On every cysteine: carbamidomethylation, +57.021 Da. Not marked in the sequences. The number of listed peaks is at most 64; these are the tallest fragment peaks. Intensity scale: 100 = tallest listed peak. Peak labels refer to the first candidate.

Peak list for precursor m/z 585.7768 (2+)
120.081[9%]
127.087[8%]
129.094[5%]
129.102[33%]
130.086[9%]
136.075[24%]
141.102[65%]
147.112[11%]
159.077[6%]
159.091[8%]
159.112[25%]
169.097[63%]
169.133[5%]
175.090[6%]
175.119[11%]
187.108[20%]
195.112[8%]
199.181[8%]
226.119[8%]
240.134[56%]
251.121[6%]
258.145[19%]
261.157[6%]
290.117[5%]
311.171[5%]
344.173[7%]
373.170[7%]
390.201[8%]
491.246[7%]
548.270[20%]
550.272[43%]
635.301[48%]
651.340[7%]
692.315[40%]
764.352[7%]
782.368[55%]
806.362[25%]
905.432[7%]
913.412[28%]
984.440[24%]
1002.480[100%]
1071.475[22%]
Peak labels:
  147.112 y1+
  390.201 y3+
  491.246 y4+
  548.270 y5+
  635.301 y6+
  782.368 y7+
  913.412 y8+
  984.440 y9+
  1071.475 y10+
  187.108 b2+
  258.145 b3+
  129.102 y1-H2O+
  130.086 y1-NH3+
  373.170 y3-NH3+
  764.352 y7-H2O+
  169.097 b2-H2O+
  240.134 b3-H2O+
  159.112 a2+
  159.077 int. SA
  290.117 int. SAM
  120.081 immonium F
Peptide call: VSAMFSGTQDK 0.99
Modified residues: none | Precursor error: +0.3 ppm | Bond coverage: 9 of 10 | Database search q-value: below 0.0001 | Protein match: LIM zinc-binding domain-containing protein (A0A3Q7GLD9) | Protein positions: 95-105 | Observed mass: 1169.539 Da

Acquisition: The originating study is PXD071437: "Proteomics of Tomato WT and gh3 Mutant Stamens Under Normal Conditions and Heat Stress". Organism: Solanum lycopersicum. Sample conditions: strain: Micro-Tom; material: stamens from 10 mm floral buds. Peptides were produced with trypsin as the protease. MS used: Q Exactive.